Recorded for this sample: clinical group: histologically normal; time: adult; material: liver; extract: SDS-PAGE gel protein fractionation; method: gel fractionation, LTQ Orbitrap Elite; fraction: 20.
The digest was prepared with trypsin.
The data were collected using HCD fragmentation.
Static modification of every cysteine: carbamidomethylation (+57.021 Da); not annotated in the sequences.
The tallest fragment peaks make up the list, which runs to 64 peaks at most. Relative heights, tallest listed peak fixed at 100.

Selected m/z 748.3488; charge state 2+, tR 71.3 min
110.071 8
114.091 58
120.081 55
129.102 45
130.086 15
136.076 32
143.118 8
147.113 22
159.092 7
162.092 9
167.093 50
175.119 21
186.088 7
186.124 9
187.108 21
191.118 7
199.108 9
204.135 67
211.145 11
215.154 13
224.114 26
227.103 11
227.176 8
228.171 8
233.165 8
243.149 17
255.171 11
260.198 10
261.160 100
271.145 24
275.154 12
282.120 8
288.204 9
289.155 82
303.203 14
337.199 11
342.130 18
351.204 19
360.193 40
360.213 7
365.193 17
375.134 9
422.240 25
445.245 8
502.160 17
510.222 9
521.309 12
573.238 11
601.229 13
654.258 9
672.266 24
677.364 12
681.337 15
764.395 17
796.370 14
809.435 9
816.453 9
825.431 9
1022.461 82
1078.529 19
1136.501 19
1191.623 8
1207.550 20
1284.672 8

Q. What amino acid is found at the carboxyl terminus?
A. Lysine, symbol K.

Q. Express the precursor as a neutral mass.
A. 1494.683 Da, calculated as (m/z − 1.00728) × 2.

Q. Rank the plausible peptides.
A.
* (+42.01)-VFANPEDCVAFGK	99%

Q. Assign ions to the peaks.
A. 147.113: y(1); 204.135: y(2); 351.204: y(3); 422.240: y(4); 521.309: y(5); 681.337: y(6); 796.370: y(7); 1022.461: y(9); 1136.501: y(10); 1207.550: y(11); 289.155: b(2); 360.193: b(3); 129.102: y(1)-H2O; 130.086: y(1)-NH3; 186.124: y(2)-H2O; 187.108: y(2)-NH3; 271.145: b(2)-H2O; 114.091: a(1); 261.160: a(2); 186.088: int AN; 199.108: int PE-CO; 227.103: int PE; 342.130: int PED; 375.134: int DCV; 502.160: int PEDC; 601.229: int PEDCV; 672.266: int PEDCVA; 120.081: immonium F

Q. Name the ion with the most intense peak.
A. Identity of m/z 261.160: a(2) - the first 2 residues (VF), charge 1+, minus CO.

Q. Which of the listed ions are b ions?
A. b2 and b3.

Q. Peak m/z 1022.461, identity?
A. At m/z 1022.461: y(9), corresponding to the last 9 residues (PEDCVAFGK), charge 1+.

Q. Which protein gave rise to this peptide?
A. Microsomal glutathione S-transferase 1 (MGST1, P10620), residues 43 to 55.